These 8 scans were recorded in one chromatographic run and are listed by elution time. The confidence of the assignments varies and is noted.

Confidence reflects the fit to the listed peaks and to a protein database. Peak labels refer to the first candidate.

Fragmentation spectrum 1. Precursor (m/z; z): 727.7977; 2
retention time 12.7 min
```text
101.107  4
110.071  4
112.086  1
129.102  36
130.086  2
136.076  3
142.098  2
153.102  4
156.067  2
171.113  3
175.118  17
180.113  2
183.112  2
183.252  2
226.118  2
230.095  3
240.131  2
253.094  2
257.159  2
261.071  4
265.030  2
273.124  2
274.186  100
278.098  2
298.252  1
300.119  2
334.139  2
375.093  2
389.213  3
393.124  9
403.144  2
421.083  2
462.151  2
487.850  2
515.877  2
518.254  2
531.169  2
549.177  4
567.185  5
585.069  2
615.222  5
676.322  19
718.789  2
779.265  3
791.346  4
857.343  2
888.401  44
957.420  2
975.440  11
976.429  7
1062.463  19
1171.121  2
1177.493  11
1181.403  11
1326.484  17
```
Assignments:
* 101.11 = a1
* 112.09 = imm R-NH3
* 175.12 = y1
* 257.16 = y2-NH3
* 261.07 = b2-NH3
* 265.03 = internal C[+45.9877]D
* 274.19 = y2
* 278.10 = b2
* 300.12 = internal SPD
* 389.21 = y3
* 393.12 = b3
* 403.14 = internal DSAE
* 462.15 = b4-H2O
* 518.25 = y4
* 549.18 = b5-H2O
* 567.19 = b5
* 615.22 = internal PDSAED
* 676.32 = y6
* 718.79 = prec-H2O^2
* 779.27 = b7
* 791.35 = y7
* 888.40 = y8
* 957.42 = y9-H2O
* 975.44 = y9
* 1062.46 = y10
* 1177.49 = y11
* 1181.40 = b11
* 1326.48 = y12
Rank 1: KC[+45.9877]DSSPDSAEDVR
Probability: 90%

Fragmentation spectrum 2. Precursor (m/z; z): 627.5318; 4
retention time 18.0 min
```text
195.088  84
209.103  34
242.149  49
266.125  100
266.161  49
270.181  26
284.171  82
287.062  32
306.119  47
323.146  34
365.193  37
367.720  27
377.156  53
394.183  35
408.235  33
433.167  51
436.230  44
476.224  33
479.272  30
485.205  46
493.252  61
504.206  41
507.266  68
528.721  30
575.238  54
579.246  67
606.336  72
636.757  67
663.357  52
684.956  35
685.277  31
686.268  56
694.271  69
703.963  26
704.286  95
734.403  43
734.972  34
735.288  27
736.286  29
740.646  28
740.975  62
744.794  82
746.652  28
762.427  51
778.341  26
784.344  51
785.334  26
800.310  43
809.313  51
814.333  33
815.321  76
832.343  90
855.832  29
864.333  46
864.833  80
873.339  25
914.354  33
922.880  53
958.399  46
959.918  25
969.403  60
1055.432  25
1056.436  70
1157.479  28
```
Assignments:
* 195.09 = internal GH
* 209.10 = internal HA
* 242.15 = internal LQ
* 266.13 = internal HQ
* 266.16 = y2-H2O
* 270.18 = b3
* 284.17 = y2
* 287.06 = internal C[+45.9877]H
* 323.15 = internal QGH
* 365.19 = internal GHAV
* 394.18 = internal QGHA
* 433.17 = y3
* 436.23 = internal LQGH
* 485.21 = y8^2
* 504.21 = y4
* 528.72 = y9^2
* 575.24 = y5
* 579.25 = y10^2
* 636.76 = y11^2
* 663.36 = b7
* 684.96 = y18^3
* 694.27 = y12^2
* 703.96 = y19^3
* 704.29 = y6
* 736.29 = y13-NH3^2
* 744.79 = y13^2
* 746.65 = y20^3
* 762.43 = b8
* 784.34 = y21^3
* 800.31 = y14-H2O^2
* 809.31 = y14^2
* 814.33 = y7-H2O
* 815.32 = y7-NH3
* 832.34 = y7
* 864.33 = y15-H2O^2
* 864.83 = y15-NH3^2
* 873.34 = y15^2
* 922.88 = y16^2
* 958.40 = y17^2
* 969.40 = y8
* 1055.43 = y19^2
* 1056.44 = y9
* 1157.48 = y10
Rank 1: GVLQGHAVQETDDTSHQEAAC[+45.9877]HK
Probability: 90%

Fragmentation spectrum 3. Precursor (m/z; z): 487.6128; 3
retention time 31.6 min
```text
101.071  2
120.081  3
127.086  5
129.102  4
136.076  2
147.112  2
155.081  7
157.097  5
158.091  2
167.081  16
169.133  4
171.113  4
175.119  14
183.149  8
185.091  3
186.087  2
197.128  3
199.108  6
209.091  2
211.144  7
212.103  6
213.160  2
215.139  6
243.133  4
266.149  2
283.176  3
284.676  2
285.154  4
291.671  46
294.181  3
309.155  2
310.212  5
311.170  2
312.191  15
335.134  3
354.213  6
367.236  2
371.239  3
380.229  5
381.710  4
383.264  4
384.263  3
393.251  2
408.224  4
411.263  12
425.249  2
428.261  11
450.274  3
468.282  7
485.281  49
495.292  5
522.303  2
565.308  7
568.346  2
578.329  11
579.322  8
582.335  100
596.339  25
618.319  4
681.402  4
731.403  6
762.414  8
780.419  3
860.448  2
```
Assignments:
* 101.07 = imm Q
* 127.09 = internal PG-CO
* 129.10 = internal VG-CO
* 155.08 = internal PG
* 157.10 = internal VG
* 158.09 = y1-NH3
* 167.08 = internal PS-H2O
* 169.13 = internal VP-CO
* 171.11 = a2
* 175.12 = y1
* 183.15 = internal PI-CO
* 185.09 = internal PS
* 186.09 = internal GQ
* 197.13 = internal VP
* 199.11 = b2
* 211.14 = internal PI
* 212.10 = internal PGG
* 213.16 = internal IV
* 285.15 = internal VGQ
* 291.67 = y6^2
* 294.18 = b3-H2O
* 309.16 = internal PGGP
* 310.21 = internal PIV
* 311.17 = internal VPGG
* 312.19 = b3
* 354.21 = y3-NH3
* 367.24 = internal PIVG
* 371.24 = y3
* 383.26 = a4
* 393.25 = b4-H2O
* 408.22 = internal PGGPV
* 411.26 = b4
* 428.26 = y4
* 450.27 = b5-H2O
* 468.28 = b5
* 485.28 = y5
* 495.29 = internal PIVGQ
* 565.31 = y6-NH3
* 568.35 = a6
* 578.33 = b6-H2O
* 582.34 = y6
* 596.34 = b6
* 681.40 = y7
* 762.41 = b8-H2O
* 780.42 = b8
Rank 1: TPIVGQPSVPGGPVR
Probability: 75%

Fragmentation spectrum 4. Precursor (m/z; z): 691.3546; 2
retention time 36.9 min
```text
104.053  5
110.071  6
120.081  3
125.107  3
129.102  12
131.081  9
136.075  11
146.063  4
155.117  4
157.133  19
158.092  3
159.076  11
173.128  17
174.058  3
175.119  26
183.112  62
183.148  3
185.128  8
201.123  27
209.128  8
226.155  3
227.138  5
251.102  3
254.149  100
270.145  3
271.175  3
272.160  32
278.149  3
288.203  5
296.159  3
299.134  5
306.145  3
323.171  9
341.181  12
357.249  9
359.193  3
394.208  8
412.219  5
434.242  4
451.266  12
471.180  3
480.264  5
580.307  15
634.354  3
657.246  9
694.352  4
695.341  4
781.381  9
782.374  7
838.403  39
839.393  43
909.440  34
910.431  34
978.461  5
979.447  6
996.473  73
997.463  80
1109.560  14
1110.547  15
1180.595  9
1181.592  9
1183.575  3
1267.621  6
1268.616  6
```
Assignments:
* 131.08 = internal SA-CO
* 136.08 = imm Y
* 157.13 = internal AL-CO
* 158.09 = y1-NH3
* 159.08 = internal SA
* 173.13 = a2
* 175.12 = y1
* 183.11 = b2-H2O
* 185.13 = internal AL
* 201.12 = b2
* 254.15 = b3-H2O
* 271.18 = y2-NH3
* 272.16 = b3
* 288.20 = y2
* 359.19 = internal SALS
* 434.24 = y3-NH3
* 451.27 = y3
* 580.31 = y4
* 695.34 = y5
* 782.37 = y6
* 839.39 = y7
* 910.43 = y8
* 979.45 = y9-H2O
* 997.46 = y9
* 1110.55 = y10
* 1181.59 = y11
* 1268.62 = y12
Rank 1: LSALSAGSN(deam)EYLR
Probability: 95%

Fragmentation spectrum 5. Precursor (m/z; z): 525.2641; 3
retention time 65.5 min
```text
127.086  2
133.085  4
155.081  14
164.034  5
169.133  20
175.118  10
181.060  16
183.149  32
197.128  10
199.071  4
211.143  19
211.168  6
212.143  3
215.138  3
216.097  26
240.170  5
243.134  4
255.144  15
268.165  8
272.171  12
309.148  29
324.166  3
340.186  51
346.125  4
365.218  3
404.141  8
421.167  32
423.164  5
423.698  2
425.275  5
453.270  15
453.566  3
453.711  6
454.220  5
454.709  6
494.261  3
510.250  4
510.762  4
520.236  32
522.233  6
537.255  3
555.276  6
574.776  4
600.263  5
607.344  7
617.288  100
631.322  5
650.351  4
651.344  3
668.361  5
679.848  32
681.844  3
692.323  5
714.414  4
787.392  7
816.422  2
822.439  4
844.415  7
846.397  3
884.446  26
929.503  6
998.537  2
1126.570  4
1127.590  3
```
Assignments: no assignments
Rank 1: no peptide assigned

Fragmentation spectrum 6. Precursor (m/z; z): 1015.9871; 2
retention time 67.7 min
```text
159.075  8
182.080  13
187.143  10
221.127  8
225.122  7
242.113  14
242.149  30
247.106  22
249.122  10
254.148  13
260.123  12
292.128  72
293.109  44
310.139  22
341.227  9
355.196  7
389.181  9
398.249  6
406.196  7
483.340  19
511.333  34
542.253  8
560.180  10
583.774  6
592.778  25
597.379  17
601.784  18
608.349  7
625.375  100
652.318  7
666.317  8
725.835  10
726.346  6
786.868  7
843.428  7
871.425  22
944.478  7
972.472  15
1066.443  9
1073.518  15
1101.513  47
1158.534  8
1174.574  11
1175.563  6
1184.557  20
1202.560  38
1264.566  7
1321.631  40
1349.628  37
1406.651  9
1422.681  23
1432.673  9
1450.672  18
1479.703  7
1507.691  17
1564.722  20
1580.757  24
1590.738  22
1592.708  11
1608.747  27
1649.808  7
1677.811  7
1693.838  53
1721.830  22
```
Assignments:
* 159.08 = internal TG
* 182.08 = y1
* 221.13 = internal TF-CO
* 242.11 = internal TGT-H2O
* 242.15 = internal LQ
* 249.12 = internal TF
* 260.12 = internal TGT
* 292.13 = y2-H2O
* 293.11 = y2-NH3
* 310.14 = y2
* 341.23 = b3
* 398.25 = b4
* 406.20 = y3-NH3
* 483.34 = a5
* 511.33 = b5
* 542.25 = b10-H2O^2
* 592.78 = b11-H2O^2
* 597.38 = a6
* 601.78 = b11^2
* 608.35 = b6-NH3
* 625.38 = b6
* 666.32 = b12-H2O^2
* 725.84 = b13^2
* 843.43 = a8
* 871.43 = b8
* 944.48 = a9
* 972.47 = b9
* 1073.52 = a10
* 1101.51 = b10
* 1184.56 = b11-H2O
* 1202.56 = b11
* 1321.63 = a12
* 1349.63 = b12
* 1422.68 = a13
* 1432.67 = b13-H2O
* 1450.67 = b13
* 1479.70 = a14
* 1507.69 = b14
* 1580.76 = a15
* 1590.74 = b15-H2O
* 1608.75 = b15
* 1693.84 = a16
* 1721.83 = b16
Rank 1: RLAGINPC[+45.9877]TETFTGTLQY
Probability: 90%

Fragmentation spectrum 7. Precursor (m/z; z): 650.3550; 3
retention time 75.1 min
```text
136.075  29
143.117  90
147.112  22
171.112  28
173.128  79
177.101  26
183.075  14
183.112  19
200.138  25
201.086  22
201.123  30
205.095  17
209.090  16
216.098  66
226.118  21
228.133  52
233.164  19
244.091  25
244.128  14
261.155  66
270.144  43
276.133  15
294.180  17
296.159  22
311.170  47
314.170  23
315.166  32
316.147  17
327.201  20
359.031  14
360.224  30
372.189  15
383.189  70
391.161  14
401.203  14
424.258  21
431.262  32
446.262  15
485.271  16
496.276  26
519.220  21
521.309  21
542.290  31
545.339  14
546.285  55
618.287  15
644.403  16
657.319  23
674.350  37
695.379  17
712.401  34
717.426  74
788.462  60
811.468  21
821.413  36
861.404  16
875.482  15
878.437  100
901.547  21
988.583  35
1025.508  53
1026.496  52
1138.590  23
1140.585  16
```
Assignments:
* 143.12 = a2
* 147.11 = y1
* 171.11 = b2
* 244.13 = y2-NH3
* 261.16 = y2
* 315.17 = internal SQV
* 327.20 = internal VQV
* 360.22 = y3
* 391.16 = internal FQD
* 431.26 = y4
* 485.27 = b5
* 546.29 = y5
* 657.32 = y6-NH3
* 674.35 = y6
* 695.38 = b7-NH3
* 712.40 = b7
* 811.47 = b8
* 821.41 = y7
* 861.40 = y8-NH3
* 878.44 = y8
* 1025.51 = y9
* 1138.59 = y10
Rank 1: GISQVQVVLFGFQDAVNK
Probability: 99%

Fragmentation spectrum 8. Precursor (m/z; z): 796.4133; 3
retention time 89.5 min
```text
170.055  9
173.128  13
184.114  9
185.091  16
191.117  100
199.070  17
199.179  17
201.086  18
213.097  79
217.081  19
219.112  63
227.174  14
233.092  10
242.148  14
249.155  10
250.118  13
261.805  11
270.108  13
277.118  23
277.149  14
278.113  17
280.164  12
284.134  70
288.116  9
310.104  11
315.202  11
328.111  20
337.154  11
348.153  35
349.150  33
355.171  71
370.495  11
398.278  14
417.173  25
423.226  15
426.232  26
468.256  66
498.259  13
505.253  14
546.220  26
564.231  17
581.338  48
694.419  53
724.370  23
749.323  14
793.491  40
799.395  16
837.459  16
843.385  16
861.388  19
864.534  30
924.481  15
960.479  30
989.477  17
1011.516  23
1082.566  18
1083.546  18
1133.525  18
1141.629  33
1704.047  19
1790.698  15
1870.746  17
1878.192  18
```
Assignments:
* 185.09 = internal PS
* 191.12 = a2
* 199.07 = internal ES-H2O
* 199.18 = internal LL-CO
* 213.10 = y2
* 217.08 = internal ES
* 219.11 = b2
* 227.17 = internal LL
* 242.15 = internal LQ
* 250.12 = internal NY-CO
* 277.12 = internal FE
* 278.11 = internal NY
* 284.13 = y3
* 348.15 = b3
* 349.15 = internal NYA
* 355.17 = y4
* 417.17 = b4-H2O
* 426.23 = internal PSLQ
* 468.26 = y5
* 546.22 = b5-H2O
* 564.23 = b5
* 581.34 = y6
* 694.42 = y7
* 793.49 = y8
* 843.39 = b8-H2O
* 861.39 = b8
* 864.53 = y9
* 1133.53 = b11
* 1141.63 = y11
Rank 1: AFESEPSLQSGINYAVLLLAAGH
Probability: 99%

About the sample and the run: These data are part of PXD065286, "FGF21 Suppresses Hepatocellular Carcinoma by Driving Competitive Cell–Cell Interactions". The sample was prepared from Canis lupus familiaris. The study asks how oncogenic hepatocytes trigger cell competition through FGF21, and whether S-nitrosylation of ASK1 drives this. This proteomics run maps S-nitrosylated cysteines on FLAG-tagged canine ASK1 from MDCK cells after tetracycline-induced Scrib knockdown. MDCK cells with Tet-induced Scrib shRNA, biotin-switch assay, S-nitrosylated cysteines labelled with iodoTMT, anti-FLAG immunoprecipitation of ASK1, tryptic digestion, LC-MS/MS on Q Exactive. Conditions of this sample: strain: MDCK; material: cells; genotype: FLAG-tagged ASK1 stable expression with tetracycline-inducible Scrib shRNA; extract: biotin switch, anti-FLAG immunoprecipitation of ASK1, trypsin digest. Digestion was done with trypsin. Run on Q Exactive.